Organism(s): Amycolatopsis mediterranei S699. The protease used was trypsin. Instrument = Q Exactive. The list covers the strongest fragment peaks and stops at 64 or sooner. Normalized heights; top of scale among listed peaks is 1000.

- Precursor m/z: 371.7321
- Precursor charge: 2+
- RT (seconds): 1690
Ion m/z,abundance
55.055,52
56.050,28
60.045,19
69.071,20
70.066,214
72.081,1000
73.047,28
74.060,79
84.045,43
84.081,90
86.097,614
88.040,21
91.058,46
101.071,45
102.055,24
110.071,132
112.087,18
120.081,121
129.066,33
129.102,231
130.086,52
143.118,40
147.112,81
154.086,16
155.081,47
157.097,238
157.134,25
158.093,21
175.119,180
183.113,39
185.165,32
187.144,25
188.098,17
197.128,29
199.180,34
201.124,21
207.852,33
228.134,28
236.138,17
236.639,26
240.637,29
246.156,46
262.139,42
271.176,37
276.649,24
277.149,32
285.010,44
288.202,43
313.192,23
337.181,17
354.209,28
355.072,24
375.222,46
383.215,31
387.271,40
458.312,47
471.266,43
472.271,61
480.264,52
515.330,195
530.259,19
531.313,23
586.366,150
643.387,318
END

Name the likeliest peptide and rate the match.
* VGAGAVLR: 99%

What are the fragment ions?
72.08 is imm. V | 86.10 is imm. L/I | 101.07 is internal GA-CO | 112.09 is imm. R-NH3 | 129.07 is internal GA | 129.10 is a2 | 157.10 is b2 | 158.09 is y1-NH3 | 175.12 is y1 | 228.13 is b3 | 271.18 is y2-NH3 | 288.20 is y2 | 387.27 is y3 | 458.31 is y4 | 515.33 is y5 | 586.37 is y6 | 643.39 is y7